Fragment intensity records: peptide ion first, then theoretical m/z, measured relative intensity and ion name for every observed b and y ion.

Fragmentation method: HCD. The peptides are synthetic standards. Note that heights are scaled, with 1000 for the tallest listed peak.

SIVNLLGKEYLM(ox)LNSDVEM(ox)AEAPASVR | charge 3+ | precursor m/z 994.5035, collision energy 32
m/z 175.119; i 222; annotation y1
m/z 201.123; i 382; annotation b2
m/z 274.187; i 82; annotation y2
m/z 300.192; i 99; annotation b3
m/z 361.219; i 113; annotation y3
m/z 414.235; i 155; annotation b4
m/z 432.257; i 54; annotation y4
m/z 474.234; i 32; annotation y9 2+
m/z 527.319; i 236; annotation b5
m/z 529.309; i 1000; annotation y5
m/z 600.346; i 623; annotation y6
m/z 615.858; i 26; annotation b11 2+
m/z 640.403; i 71; annotation b6
m/z 689.376; i 58; annotation b12 2+
m/z 697.424; i 29; annotation b7
m/z 729.389; i 383; annotation y7
m/z 800.426; i 390; annotation y8
m/z 947.461; i 226; annotation y9
m/z 954.562; i 107; annotation b9
m/z 1076.504; i 252; annotation y10
m/z 1117.625; i 116; annotation b10
m/z 1171.554; i 35; annotation y21 2+
m/z 1175.573; i 113; annotation y11
m/z 1230.709; i 87; annotation b11
m/z 1290.599; i 82; annotation y12
m/z 1377.631; i 103; annotation y13
m/z 1490.829; i 38; annotation b13
m/z 1491.674; i 75; annotation y14

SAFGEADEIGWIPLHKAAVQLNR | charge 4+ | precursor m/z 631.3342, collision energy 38
m/z 159.076; i 285; annotation b2
m/z 175.119; i 80; annotation y1
m/z 289.162; i 33; annotation y2
m/z 306.145; i 60; annotation b3
m/z 363.166; i 20; annotation b4
m/z 402.246; i 66; annotation y3
m/z 416.251; i 74; annotation y11 3+
m/z 450.275; i 68; annotation y8 2+
m/z 492.209; i 28; annotation b5
m/z 518.804; i 482; annotation y9 2+
m/z 530.305; i 114; annotation y4
m/z 563.246; i 17; annotation b6
m/z 575.346; i 90; annotation y10 2+
m/z 623.873; i 1000; annotation y11 2+
m/z 629.373; i 102; annotation y5
m/z 678.273; i 41; annotation b7
m/z 680.415; i 155; annotation y12 2+
m/z 700.410; i 176; annotation y6
m/z 771.447; i 508; annotation y7
m/z 773.454; i 70; annotation y13 2+
m/z 801.965; i 257; annotation y14 2+
m/z 807.316; i 33; annotation b8
m/z 858.507; i 62; annotation y15 2+
m/z 899.542; i 325; annotation y8
m/z 923.028; i 13; annotation y16 2+
m/z 977.421; i 15; annotation b10
m/z 980.542; i 23; annotation y17 2+
m/z 1016.060; i 19; annotation y18 2+
m/z 1036.601; i 114; annotation y9
m/z 1149.685; i 38; annotation y10
m/z 1246.738; i 310; annotation y11
m/z 1359.822; i 16; annotation y12

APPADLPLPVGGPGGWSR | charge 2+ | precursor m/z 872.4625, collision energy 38
m/z 169.097; i 228; annotation b2
m/z 175.119; i 78; annotation y1
m/z 262.151; i 16; annotation y2
m/z 266.150; i 257; annotation b3
m/z 337.187; i 39; annotation b4
m/z 452.214; i 83; annotation b5
m/z 485.249; i 45; annotation y10 2+
m/z 565.298; i 100; annotation b6
m/z 659.326; i 66; annotation y6
m/z 662.351; i 13; annotation b7
m/z 716.347; i 65; annotation y7
m/z 773.369; i 138; annotation y8
m/z 836.944; i 79; annotation y17 2+
m/z 872.488; i 98; annotation b9
m/z 969.490; i 569; annotation y10
m/z 1082.574; i 63; annotation y11
m/z 1179.627; i 1000; annotation y12
m/z 1292.711; i 249; annotation y13
m/z 1407.738; i 64; annotation y14
m/z 1478.775; i 37; annotation y15
m/z 1575.828; i 176; annotation y16

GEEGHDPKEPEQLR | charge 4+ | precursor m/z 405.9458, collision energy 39
m/z 175.119; i 624; annotation y1
m/z 187.071; i 199; annotation b2
m/z 288.203; i 291; annotation y2
m/z 321.682; i 117; annotation y5 2+
m/z 416.262; i 436; annotation y3
m/z 498.777; i 19; annotation y8 2+
m/z 510.194; i 20; annotation b5
m/z 545.304; i 292; annotation y4
m/z 625.221; i 70; annotation b6
m/z 642.357; i 1000; annotation y5
m/z 771.400; i 223; annotation y6
m/z 899.495; i 78; annotation y7
m/z 996.547; i 25; annotation y8

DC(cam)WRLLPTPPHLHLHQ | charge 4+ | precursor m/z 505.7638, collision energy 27
m/z 147.076; i 71; annotation y1
m/z 276.065; i 77; annotation b2
m/z 284.135; i 83; annotation y2
m/z 309.626; i 127; annotation b4 2+
m/z 326.847; i 9; annotation y8 3+
m/z 366.168; i 156; annotation b5 2+
m/z 392.714; i 71; annotation y6 2+
m/z 392.881; i 138; annotation y10 3+
m/z 397.219; i 31; annotation y3
m/z 422.710; i 78; annotation b6 2+
m/z 441.241; i 98; annotation y7 2+
m/z 471.237; i 10; annotation b7 2+
m/z 489.767; i 1000; annotation y8 2+
m/z 520.304; i 21; annotation y13 3+
m/z 534.278; i 41; annotation y4
m/z 540.291; i 86; annotation y9 2+
m/z 582.330; i 149; annotation y14 3+
m/z 588.817; i 290; annotation y10 2+
m/z 618.245; i 223; annotation b4
m/z 645.359; i 15; annotation y11 2+
m/z 647.362; i 35; annotation y5
m/z 731.329; i 494; annotation b5
m/z 784.421; i 32; annotation y6
m/z 844.413; i 163; annotation b6
m/z 881.474; i 108; annotation y7
m/z 978.527; i 139; annotation y8

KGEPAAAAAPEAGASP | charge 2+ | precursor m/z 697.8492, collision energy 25
m/z 116.071; i 383; annotation y1
m/z 186.124; i 4; annotation b2
m/z 203.103; i 635; annotation y2
m/z 274.140; i 17; annotation y3
m/z 315.166; i 44; annotation b3
m/z 331.161; i 20; annotation y4
m/z 402.198; i 41; annotation y5
m/z 432.732; i 23; annotation b10 2+
m/z 483.256; i 34; annotation b5
m/z 497.254; i 109; annotation b11 2+
m/z 532.772; i 214; annotation b12 2+
m/z 554.293; i 68; annotation b6
m/z 561.283; i 1000; annotation b13 2+
m/z 596.801; i 713; annotation b14 2+
m/z 625.330; i 75; annotation b7
m/z 628.294; i 147; annotation y7
m/z 640.318; i 637; annotation b15 2+
m/z 696.367; i 145; annotation b8
m/z 699.331; i 46; annotation y8
m/z 767.405; i 461; annotation b9
m/z 770.368; i 11; annotation y9
m/z 841.405; i 10; annotation y10
m/z 864.457; i 5; annotation b10
m/z 993.500; i 143; annotation b11
m/z 1064.537; i 124; annotation b12
m/z 1080.532; i 7; annotation y13
m/z 1121.559; i 88; annotation b13
m/z 1192.596; i 416; annotation b14
m/z 1279.628; i 253; annotation b15

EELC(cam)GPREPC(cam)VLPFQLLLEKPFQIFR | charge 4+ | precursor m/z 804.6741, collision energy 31
m/z 175.119; i 36; annotation y1
m/z 259.092; i 195; annotation b2
m/z 372.177; i 45; annotation b3
m/z 589.340; i 57; annotation y9 2+
m/z 592.678; i 162; annotation y14 3+
m/z 614.758; i 49; annotation b10 2+
m/z 630.373; i 70; annotation y15 3+
m/z 645.882; i 77; annotation y10 2+
m/z 664.292; i 56; annotation b11 2+
m/z 702.424; i 52; annotation y11 2+
m/z 749.090; i 46; annotation y18 3+
m/z 766.453; i 86; annotation y12 2+
m/z 807.451; i 319; annotation y6
m/z 839.988; i 70; annotation y13 2+
m/z 876.489; i 51; annotation y21 3+
m/z 888.514; i 1000; annotation y14 2+
m/z 895.496; i 312; annotation y22 3+
m/z 935.546; i 118; annotation y7
m/z 945.056; i 176; annotation y15 2+
m/z 948.840; i 233; annotation y23 3+
m/z 994.590; i 79; annotation y16 2+
m/z 1064.589; i 117; annotation y8
m/z 1177.673; i 122; annotation y9
m/z 1290.757; i 55; annotation y10

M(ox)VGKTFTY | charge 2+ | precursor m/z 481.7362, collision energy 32
m/z 182.081; i 1000; annotation y1
m/z 247.111; i 203; annotation b2
m/z 283.129; i 542; annotation y2
m/z 304.133; i 65; annotation b3
m/z 340.675; i 19; annotation b6 2+
m/z 391.199; i 38; annotation b7 2+
m/z 430.197; i 26; annotation y3
m/z 432.228; i 125; annotation b4
m/z 531.245; i 37; annotation y4
m/z 533.275; i 75; annotation b5
m/z 659.340; i 50; annotation y5
m/z 680.344; i 113; annotation b6
m/z 716.361; i 551; annotation y6
m/z 781.391; i 66; annotation b7
m/z 815.430; i 99; annotation y7

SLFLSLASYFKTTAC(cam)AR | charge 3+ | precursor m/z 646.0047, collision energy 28
m/z 175.119; i 56; annotation y1
m/z 201.123; i 410; annotation b2
m/z 348.192; i 242; annotation b3
m/z 461.276; i 36; annotation b4
m/z 477.224; i 35; annotation y4
m/z 578.271; i 83; annotation y5
m/z 602.793; i 158; annotation y10 2+
m/z 638.311; i 316; annotation y11 2+
m/z 679.319; i 132; annotation y6
m/z 694.853; i 219; annotation y12 2+
m/z 738.369; i 923; annotation y13 2+
m/z 794.911; i 657; annotation y14 2+
m/z 807.414; i 71; annotation y7
m/z 868.445; i 1000; annotation y15 2+
m/z 954.483; i 76; annotation y8
m/z 1117.546; i 35; annotation y9
m/z 1204.578; i 83; annotation y10
m/z 1275.615; i 46; annotation y11

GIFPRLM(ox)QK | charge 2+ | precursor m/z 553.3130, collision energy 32
m/z 147.113; i 304; annotation y1
m/z 171.113; i 448; annotation b2
m/z 275.171; i 71; annotation y2
m/z 318.181; i 130; annotation b3
m/z 394.726; i 469; annotation y6 2+
m/z 415.234; i 29; annotation b4
m/z 416.231; i 15; annotation b7 2+
m/z 422.207; i 43; annotation y3
m/z 468.260; i 1000; annotation y7 2+
m/z 480.260; i 29; annotation b8 2+
m/z 524.802; i 72; annotation y8 2+
m/z 535.291; i 47; annotation y4
m/z 571.335; i 65; annotation b5
m/z 684.419; i 47; annotation b6
m/z 691.392; i 47; annotation y5
m/z 788.445; i 982; annotation y6
m/z 831.455; i 195; annotation b7
m/z 935.513; i 518; annotation y7
m/z 959.513; i 97; annotation b8